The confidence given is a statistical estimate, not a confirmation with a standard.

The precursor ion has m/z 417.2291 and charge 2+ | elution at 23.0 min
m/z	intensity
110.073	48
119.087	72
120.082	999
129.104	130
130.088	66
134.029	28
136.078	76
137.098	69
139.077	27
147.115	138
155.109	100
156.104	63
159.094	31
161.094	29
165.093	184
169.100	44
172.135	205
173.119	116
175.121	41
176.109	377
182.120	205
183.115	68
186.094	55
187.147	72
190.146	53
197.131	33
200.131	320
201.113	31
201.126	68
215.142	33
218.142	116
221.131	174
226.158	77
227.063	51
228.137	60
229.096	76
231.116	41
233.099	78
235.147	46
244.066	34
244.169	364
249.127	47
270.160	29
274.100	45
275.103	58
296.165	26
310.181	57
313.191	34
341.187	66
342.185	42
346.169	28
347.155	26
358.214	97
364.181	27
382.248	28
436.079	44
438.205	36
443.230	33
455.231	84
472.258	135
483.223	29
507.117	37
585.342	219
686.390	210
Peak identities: {"immonium F": 120.082, "y2": 244.169, "y5": 585.342, "y6": 686.390, "a2": 221.131, "y1": 147.115, "y4": 472.258, "y1-H2O": 129.104, "y3": 358.214, "y4-NH3": 455.231, "y2-H2O": 226.158, "int. NN": 229.096, "int. TL-CO": 187.147, "y3-NH3": 341.187, "y1-NH3": 130.088, "int. LN": 228.137, "b2": 249.127, "int. LNN": 342.185, "b2-H2O": 231.116, "int. TL": 215.142, "int. TL-H2O": 197.131, "int. TLNN": 443.230}
Proposed sequence: FTLNNPK (very strong, 99%)
Modified residues: none
Elemental formula: C38H60N10O11
Theoretical neutral mass: 832.4443 Da
Precursor error: -0.8 ppm
Species: Drosophila melanogaster
Neutral mass: 832.444 Da
Residues the ladder does not order: none

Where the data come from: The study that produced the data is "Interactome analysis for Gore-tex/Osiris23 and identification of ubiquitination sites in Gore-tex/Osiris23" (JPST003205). The sample analysed here came from Drosophila melanogaster. Proteins were cut into peptides with trypsin.